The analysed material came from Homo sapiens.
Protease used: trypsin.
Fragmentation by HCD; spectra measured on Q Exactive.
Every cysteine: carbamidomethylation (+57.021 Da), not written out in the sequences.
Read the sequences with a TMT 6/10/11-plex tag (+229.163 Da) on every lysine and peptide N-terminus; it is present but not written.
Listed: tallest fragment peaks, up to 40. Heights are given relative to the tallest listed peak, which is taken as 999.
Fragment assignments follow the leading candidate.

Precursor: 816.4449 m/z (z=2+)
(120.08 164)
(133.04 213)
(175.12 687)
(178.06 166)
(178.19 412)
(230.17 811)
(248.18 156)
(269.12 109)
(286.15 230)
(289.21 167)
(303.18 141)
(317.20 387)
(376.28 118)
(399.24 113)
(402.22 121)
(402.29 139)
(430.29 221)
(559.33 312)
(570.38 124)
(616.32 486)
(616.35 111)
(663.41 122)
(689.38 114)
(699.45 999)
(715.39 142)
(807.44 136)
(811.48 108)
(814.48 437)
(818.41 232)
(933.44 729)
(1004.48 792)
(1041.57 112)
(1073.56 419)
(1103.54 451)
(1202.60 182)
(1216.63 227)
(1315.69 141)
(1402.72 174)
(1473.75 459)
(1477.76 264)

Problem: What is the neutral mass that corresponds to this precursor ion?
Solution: Evaluating 2 × (m/z − 1.00728) gives 1630.875 Da.

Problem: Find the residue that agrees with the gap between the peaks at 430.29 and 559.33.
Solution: Gap: 129.04 | Match: glutamate (E) | Residue mass: 129.04

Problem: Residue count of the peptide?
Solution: 13 residues in total.

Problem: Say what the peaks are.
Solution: y1 +R = 175.12, y2 +Q = 303.18, y6 = 699.45, y7 +D = 814.48, y10 +GSD = 1073.56, y11 +E = 1202.60, y12 +L = 1315.69, b1 +S = 317.20, b2 +L = 430.29, b3 +E = 559.33, b4 +G = 616.35, b6 +SD = 818.41, b7 +D = 933.44, b8 +A = 1004.48, b9 +V = 1103.54, b10 +L = 1216.63, y2-NH3 = 286.15, y3-NH3 = 399.24, a1 = 289.21, a2 = 402.29, p-H2O 2+ = 807.44, cleaved tag = 230.17

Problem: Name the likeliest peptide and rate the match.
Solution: SLEGSDDAVLLQR [99%]